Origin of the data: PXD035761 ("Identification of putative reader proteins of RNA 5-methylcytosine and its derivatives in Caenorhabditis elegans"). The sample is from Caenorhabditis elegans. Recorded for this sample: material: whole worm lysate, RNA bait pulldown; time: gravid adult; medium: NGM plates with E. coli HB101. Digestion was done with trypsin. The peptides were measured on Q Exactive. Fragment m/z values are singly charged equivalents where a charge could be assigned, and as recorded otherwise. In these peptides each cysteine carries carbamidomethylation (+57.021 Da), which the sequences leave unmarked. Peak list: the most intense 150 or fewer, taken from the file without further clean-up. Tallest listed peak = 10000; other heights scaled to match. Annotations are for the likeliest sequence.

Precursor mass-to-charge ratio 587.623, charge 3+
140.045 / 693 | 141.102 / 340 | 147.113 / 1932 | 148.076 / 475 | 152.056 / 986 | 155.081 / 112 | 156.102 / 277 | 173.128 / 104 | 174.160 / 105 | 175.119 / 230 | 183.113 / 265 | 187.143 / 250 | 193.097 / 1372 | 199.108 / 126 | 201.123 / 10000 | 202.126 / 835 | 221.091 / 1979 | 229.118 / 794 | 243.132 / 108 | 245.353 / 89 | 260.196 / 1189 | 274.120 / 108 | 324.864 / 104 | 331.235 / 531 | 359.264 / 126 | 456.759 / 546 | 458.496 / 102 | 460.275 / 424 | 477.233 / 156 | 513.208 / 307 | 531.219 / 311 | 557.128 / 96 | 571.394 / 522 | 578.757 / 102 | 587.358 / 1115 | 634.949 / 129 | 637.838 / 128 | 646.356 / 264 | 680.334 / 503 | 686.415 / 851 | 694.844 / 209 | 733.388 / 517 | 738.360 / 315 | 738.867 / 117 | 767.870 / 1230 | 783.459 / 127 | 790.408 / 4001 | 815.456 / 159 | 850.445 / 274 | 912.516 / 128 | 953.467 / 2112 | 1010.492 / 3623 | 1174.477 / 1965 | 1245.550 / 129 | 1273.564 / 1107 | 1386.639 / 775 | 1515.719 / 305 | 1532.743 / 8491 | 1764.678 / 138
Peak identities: 147.113 -> y1 +K, 260.196 -> y2 +L, 359.264 -> y3 +V, 694.844 -> y11++, 738.360 -> y12++ +S, 1532.743 -> y13 +G, 229.118 -> b2 +DI, 1273.564 -> b11, 1515.719 -> y13-NH3, 201.123 -> a2, 1245.550 -> a11, 243.132 -> EI internal, 202.126 -> a2 13C, 738.867 -> y12++ 13C
Assignment: DIGSDEEREEIEVLK
ID confidence: 99%
Mods: none
Monoisotopic mass: 1759.8476 Da
Protein match: BUD13 homolog (bud-13, P30640)
Residues: 54-68
Order taken from the database: D1-I2, D5-I11